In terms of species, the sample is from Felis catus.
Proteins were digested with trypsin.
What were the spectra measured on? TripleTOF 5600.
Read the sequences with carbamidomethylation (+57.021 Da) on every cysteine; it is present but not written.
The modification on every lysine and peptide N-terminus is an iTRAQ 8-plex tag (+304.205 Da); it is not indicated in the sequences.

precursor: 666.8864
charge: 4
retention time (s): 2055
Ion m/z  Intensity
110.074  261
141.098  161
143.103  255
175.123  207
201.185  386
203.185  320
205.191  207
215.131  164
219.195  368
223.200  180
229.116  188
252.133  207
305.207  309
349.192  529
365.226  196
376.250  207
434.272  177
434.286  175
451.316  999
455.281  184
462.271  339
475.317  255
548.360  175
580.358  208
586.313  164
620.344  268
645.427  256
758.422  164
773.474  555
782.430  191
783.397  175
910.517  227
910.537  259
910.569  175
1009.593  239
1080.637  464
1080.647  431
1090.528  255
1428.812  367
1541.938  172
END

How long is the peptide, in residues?
It has 20 residues.

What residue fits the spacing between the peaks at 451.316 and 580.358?
They sit 129.042 apart, and that matches glutamate (E) (residue mass 129.043).

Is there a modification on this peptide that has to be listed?
No.

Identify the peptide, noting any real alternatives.
AVVAQHVAPPPGIVEIDSEK
Chance of being right: 90%

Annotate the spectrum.
| m/z | ion |
|---|---|
| 110.074 | Imm-H |
| 229.116 | internal VE |
| 252.133 | internal PPG |
| 376.250 | b1 |
| 434.286 | y1-NH3 |
| 451.316 | y1 |
| 462.271 | internal PPPGI |
| 475.317 | b2 |
| 580.358 | y2 |
| 645.427 | b4 |
| 773.474 | b5 |
| 782.430 | y4 |
| 910.537 | b6 |
| 1009.593 | b7 |
| 1080.647 | b8 |
| 1428.812 | b12 |
| 1541.938 | b13 |

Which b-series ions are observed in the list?
b1, b2, b4, b5, b6, b7, b8, b12 and b13.